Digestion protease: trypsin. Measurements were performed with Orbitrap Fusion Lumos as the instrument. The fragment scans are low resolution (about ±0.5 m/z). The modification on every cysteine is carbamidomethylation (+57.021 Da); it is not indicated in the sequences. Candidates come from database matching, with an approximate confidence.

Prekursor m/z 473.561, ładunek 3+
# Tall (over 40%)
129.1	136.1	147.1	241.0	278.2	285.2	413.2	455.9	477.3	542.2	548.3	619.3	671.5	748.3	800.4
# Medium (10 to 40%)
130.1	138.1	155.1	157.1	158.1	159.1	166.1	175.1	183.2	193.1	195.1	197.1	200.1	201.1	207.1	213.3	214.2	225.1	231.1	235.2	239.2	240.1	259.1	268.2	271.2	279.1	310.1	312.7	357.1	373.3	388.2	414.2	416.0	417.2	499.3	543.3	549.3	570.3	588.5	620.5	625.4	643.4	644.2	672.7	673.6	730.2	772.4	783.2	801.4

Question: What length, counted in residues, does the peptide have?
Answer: Peptide length = 12 residues.

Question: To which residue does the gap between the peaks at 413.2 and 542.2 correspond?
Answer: The spacing of 129.0 matches glutamate (E), whose residue mass is 129.0.

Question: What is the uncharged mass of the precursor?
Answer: 1417.661 Da, i.e. (m/z − 1.00728) × 3.

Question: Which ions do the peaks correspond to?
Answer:
ion	m/z
y1	147.1
y2	278.2
y4	477.3
y4²⁺	239.2
y5	548.3
y6	619.3
y7	748.3
b2	285.2
b3	413.2
b4	542.2
b6	800.4
y3-H2O	388.2
a5	643.4
a1 or y1-H2O	129.1
b3 isotope	414.2
b4 isotope	543.3
y5 isotope	549.3
y6 isotope	620.5
b6 isotope	801.4

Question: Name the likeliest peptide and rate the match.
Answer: {"RQQEEEAAAQMK": "99%"}

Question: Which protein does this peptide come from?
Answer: Regulator of nonsense transcripts 2 (UPF2, Q9HAU5), residues 111 to 122.